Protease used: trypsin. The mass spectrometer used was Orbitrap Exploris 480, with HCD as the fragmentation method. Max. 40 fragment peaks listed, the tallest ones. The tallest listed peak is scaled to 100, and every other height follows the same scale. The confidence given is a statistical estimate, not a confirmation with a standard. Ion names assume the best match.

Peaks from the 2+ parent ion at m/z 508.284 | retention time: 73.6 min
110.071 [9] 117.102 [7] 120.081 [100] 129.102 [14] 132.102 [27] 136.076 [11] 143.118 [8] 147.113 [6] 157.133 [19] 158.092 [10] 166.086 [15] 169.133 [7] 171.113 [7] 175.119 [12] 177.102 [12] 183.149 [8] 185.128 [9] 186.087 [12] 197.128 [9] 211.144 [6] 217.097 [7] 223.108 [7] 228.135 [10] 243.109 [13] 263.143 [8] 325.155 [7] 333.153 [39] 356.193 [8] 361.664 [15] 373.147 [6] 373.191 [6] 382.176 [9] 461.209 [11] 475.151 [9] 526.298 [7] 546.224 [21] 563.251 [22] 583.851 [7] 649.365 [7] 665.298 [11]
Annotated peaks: 132.10 [y1 +L], 263.14 [y2 +M], 186.09 [b2 +NA], 243.11 [b3 +G], 356.19 [b4 +L], 526.30 [b6 +LG], 373.19 [y3-H2O], 158.09 [a2]
Best match: NAGLLGVQML (99%)
Modified residues: none
Elemental formula: C44H78N12O13S
Calculated monoisotopic mass: 1014.5532 Da
Matched intensity: 17%
Specificity: one end was not made by the enzyme
Residues the ladder does not order: N1-A2, L5-G6, V7-Q8